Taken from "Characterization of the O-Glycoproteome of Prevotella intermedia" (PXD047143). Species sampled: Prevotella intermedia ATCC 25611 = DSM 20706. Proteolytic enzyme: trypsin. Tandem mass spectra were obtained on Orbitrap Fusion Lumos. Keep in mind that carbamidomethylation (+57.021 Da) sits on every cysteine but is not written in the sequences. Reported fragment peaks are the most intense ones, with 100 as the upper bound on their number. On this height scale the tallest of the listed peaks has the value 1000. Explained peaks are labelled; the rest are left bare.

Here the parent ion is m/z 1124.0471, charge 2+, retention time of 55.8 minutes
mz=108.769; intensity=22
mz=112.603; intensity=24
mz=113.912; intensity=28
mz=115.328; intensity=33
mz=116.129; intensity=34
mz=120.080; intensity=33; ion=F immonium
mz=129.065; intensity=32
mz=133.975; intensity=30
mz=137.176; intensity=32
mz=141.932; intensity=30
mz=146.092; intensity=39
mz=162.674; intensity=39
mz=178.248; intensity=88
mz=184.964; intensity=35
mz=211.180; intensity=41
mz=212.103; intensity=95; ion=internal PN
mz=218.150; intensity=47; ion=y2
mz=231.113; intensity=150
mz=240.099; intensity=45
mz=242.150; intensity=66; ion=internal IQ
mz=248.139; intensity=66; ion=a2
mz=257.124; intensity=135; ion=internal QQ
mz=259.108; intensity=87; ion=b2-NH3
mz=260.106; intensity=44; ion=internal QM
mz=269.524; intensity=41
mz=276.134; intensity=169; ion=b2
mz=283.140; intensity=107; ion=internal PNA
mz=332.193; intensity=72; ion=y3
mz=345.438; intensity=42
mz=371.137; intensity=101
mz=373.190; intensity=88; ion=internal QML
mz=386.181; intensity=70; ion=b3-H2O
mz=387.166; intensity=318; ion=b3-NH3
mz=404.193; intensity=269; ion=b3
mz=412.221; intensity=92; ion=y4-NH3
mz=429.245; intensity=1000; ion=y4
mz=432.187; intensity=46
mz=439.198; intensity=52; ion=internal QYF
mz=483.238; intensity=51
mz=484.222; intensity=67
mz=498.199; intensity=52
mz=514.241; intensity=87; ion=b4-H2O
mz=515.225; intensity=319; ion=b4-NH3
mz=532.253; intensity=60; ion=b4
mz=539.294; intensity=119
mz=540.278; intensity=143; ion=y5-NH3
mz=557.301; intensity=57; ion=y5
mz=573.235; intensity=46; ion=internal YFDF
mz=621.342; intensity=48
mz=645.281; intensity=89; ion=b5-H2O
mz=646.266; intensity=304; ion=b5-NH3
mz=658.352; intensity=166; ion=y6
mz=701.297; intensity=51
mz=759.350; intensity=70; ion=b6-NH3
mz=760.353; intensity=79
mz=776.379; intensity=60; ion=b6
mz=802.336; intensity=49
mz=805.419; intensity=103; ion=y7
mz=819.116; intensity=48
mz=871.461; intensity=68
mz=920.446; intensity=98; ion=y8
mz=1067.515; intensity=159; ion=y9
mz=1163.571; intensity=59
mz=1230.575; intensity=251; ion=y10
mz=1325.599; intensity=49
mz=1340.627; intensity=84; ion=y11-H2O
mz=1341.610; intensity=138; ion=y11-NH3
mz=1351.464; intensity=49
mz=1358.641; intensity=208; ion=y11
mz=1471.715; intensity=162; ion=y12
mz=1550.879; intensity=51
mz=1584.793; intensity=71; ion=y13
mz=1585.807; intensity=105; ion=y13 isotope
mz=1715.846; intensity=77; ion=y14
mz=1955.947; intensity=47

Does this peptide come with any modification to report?
The answer is no.

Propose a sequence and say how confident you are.
QFQQMLIQYFDFTQPNAK
Confidence: almost certain, 99%

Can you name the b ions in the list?
b2, b3, b4 and b6.